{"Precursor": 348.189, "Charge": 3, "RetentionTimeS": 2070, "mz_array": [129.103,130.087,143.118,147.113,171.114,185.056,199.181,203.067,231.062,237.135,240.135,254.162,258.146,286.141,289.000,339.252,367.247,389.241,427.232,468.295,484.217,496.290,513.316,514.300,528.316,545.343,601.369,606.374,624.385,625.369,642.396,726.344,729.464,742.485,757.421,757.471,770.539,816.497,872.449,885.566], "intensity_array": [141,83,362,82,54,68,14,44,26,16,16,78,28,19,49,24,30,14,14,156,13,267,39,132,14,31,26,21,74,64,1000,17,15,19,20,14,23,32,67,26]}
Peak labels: 147.113 -> y1, 389.241 -> y3, 545.343 -> y4, 642.396 -> y5, 757.421 -> y6, 872.449 -> y7, 171.114 -> b2, 286.141 -> b3, 129.103 -> y1-18, 130.087 -> y1-17, 528.316 -> y4-17, 624.385 -> y5-18, 625.369 -> y5-17, 143.118 -> a2, 258.146 -> a3, 203.067 -> internal DD-28, 231.062 -> internal DD, 254.162 -> internal PR, 367.247 -> internal PRL, 484.217 -> internal DDPR, 496.290 -> internal PRLE
Interpretation: GLDDPRLEK, firm, 99%
PTMs: none | Chemical formula: C44H75N13O16 | Monoisotopic mass: 1041.5455 Da | Intensity explained: 78% | Cleavages seen: 6 of 8 | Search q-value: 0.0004 | Precursor neutral mass: 1041.545 Da | Order not shown by the fragments: G1-L2, L7-E8

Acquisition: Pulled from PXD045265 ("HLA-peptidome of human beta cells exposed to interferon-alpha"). This sample is of Homo sapiens origin. Immunopeptidomics of the human ECN90 beta-cell line, resting or exposed to interferon-alpha, to see how the cytokine changes the HLA class I peptide repertoire. Only interferon-alpha-treated runs are present in this subset, with biological replicates split into odd and even HPLC fractions. Conditions of this sample: strain: ECN90 beta-cell line; material: pancreatic beta cells; treatment: interferon-alpha; fraction: even HPLC fractions pool. The experiment did not involve protease digestion of the sample. Acquisition instrument: Q Exactive HF.